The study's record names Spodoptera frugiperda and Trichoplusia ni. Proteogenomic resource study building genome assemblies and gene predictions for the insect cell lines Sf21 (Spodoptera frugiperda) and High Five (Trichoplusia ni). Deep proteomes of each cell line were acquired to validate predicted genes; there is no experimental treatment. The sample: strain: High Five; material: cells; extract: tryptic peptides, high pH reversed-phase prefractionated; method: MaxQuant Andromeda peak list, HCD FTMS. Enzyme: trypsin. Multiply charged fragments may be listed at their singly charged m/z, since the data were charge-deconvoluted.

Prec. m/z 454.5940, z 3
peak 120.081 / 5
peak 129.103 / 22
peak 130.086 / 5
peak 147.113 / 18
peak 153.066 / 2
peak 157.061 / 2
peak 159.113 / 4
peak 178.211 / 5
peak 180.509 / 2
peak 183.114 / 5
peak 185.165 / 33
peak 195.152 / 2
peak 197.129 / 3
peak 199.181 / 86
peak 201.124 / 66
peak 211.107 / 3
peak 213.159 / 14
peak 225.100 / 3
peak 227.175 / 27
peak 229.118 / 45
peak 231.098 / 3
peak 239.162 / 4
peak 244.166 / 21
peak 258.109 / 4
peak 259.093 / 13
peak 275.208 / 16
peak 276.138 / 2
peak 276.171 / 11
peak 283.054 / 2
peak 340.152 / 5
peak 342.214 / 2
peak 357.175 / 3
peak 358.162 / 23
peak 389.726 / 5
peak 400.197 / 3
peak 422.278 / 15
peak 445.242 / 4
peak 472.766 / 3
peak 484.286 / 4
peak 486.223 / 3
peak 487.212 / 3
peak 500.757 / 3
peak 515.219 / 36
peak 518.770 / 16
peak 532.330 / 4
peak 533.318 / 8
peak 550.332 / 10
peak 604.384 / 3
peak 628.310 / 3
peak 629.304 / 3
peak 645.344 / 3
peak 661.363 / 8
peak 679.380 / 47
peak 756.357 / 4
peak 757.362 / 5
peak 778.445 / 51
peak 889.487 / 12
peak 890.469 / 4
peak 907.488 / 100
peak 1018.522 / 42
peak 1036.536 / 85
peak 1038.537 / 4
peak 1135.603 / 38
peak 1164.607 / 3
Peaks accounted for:
147.113: y1 +K
275.208: y2 +K
422.278: y3 +F
550.332: y4 +Q
679.380: y5 +E
778.445: y6 +V
389.726: y6++
907.488: y7 +E
1036.536: y8 +E
518.770: y8++
1135.603: y9 +V
227.175: b2 +LL
129.103: y1-H2O
130.086: y1-NH3
661.363: y5-H2O
889.487: y7-H2O
890.469: y7-NH3
445.242: y7-H2O++
1018.522: y8-H2O
199.181: a2
185.165: internal-LV-CO
201.124: internal-VE-CO
211.107: internal-VE-H2O
213.159: internal-LV
229.118: internal-VE
231.098: internal-EE-CO
258.109: internal-EQ
259.093: internal-EE
276.171: internal-FK
340.152: internal-VEE-H2O
357.175: internal-VEQ
358.162: internal-VEE
486.223: internal-EVEQ
120.081: Imm-F
Putative peptide: LLVEEVEQFKK (0.99)
Mods: none; Calculated mass: 1360.7602 Da; Precursor mass error: -0.0 ppm; Backbone bonds with an ion: 9 of 10; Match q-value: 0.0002; Protein: Geranylgeranyl transferase type-2 subunit alpha (LOC113493518, A0A7E5VGD0); Organism: Trichoplusia ni; Precursor neutral mass: 1360.760 Da